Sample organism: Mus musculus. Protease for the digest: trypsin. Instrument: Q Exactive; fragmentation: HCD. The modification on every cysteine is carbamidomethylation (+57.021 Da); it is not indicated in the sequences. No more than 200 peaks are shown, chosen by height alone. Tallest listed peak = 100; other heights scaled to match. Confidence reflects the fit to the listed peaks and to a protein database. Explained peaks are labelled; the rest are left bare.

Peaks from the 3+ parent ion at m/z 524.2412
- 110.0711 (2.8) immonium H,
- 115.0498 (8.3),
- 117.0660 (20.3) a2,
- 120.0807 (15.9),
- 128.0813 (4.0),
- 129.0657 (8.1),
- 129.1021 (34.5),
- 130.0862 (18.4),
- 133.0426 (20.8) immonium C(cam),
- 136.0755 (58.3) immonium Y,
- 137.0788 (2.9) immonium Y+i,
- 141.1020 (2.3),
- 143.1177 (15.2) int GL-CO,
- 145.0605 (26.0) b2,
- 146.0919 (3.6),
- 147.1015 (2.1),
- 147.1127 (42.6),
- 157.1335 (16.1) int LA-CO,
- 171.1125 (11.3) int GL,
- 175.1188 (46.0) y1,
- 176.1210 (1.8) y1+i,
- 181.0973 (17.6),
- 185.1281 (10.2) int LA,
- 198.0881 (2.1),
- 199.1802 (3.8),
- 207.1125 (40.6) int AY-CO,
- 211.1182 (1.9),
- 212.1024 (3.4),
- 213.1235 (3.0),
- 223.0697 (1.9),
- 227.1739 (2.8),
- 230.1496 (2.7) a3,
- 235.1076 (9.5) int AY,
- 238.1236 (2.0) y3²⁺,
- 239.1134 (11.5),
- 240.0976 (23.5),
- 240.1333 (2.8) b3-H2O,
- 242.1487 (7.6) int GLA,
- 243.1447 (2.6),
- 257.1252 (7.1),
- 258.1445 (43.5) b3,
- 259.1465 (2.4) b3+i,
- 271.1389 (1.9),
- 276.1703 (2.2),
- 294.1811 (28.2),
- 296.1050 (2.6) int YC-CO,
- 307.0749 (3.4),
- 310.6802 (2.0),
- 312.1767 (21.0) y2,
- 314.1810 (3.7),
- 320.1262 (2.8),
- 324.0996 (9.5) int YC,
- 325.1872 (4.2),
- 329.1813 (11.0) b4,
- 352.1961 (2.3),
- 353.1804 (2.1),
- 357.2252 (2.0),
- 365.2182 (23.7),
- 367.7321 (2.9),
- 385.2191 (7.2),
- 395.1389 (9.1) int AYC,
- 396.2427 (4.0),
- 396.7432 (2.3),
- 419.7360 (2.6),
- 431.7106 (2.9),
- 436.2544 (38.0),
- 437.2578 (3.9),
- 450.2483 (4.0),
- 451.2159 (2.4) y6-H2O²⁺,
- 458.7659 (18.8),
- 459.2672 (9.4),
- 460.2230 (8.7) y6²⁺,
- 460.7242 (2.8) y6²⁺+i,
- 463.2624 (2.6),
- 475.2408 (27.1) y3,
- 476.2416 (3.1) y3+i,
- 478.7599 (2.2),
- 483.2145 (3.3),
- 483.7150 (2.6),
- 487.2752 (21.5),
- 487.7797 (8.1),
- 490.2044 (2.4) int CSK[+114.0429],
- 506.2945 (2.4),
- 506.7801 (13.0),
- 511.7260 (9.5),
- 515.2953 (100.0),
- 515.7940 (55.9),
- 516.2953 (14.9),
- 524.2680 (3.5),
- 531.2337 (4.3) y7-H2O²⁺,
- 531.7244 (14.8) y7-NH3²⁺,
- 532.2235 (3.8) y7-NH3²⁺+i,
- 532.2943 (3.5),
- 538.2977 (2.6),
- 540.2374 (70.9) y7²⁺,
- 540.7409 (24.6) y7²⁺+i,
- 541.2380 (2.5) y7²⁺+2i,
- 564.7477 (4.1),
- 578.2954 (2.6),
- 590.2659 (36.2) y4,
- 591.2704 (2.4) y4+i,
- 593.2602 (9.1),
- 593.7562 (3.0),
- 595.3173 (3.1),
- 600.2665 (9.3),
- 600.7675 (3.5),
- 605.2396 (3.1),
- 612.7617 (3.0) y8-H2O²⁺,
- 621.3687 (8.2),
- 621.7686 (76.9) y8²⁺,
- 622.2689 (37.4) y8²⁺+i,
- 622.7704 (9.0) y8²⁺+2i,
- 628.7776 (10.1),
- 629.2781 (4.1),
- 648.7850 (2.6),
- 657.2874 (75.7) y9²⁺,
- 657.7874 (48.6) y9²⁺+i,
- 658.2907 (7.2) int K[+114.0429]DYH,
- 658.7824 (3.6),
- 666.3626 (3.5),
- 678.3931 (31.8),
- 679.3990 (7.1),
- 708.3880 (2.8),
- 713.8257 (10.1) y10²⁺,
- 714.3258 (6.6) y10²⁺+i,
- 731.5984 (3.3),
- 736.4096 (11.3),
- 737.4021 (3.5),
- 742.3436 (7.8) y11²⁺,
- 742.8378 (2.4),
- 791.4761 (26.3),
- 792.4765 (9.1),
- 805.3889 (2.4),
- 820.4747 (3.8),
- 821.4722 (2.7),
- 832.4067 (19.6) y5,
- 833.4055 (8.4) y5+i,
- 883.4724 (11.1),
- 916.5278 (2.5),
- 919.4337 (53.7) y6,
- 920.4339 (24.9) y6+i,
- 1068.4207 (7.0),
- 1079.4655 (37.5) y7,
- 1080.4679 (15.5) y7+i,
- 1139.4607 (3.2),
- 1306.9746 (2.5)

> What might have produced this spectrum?
SGLAYCSK[+114.0429]DYHR (0.99)

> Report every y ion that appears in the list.
y1, y2, y3, y4, y5, y6, y7, y8, y9, y10 and y11.